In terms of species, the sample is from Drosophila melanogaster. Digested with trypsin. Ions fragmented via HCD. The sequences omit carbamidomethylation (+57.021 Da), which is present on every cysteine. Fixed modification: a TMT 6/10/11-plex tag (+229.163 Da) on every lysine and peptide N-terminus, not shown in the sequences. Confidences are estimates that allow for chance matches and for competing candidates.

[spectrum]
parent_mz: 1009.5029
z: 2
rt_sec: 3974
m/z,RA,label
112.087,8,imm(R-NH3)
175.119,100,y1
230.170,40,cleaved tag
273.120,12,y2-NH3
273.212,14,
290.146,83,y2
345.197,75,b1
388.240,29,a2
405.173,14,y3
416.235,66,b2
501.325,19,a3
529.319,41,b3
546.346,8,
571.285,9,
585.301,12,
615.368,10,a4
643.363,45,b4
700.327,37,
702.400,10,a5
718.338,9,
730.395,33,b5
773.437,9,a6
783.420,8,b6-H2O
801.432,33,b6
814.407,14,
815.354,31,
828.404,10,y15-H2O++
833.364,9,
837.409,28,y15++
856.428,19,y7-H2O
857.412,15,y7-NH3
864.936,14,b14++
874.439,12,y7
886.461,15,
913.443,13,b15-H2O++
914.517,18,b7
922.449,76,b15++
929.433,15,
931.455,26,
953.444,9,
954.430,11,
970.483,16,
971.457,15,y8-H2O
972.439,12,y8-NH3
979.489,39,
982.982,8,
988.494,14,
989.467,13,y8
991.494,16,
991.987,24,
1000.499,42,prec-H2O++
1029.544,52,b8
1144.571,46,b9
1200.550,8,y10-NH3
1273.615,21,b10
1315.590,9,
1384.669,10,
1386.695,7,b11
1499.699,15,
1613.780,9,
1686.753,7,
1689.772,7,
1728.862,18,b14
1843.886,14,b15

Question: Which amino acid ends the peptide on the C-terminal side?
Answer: Arginine (R).

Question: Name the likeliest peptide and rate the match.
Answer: DALNSALDDELARDDR
Confidence in the match: 99%

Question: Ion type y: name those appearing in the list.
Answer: y1, y2, y3, y7, y8 and y15.

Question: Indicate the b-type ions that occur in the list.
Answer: b1, b2, b3, b4, b5, b6, b7, b8, b9, b10, b11, b14 and b15.

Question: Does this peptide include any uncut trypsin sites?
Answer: 1, namely after R13.

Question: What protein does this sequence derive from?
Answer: Pyruvate dehydrogenase E1 component subunit beta, mitochondrial (Pdhb, Q7K5K3), residues 33 to 48.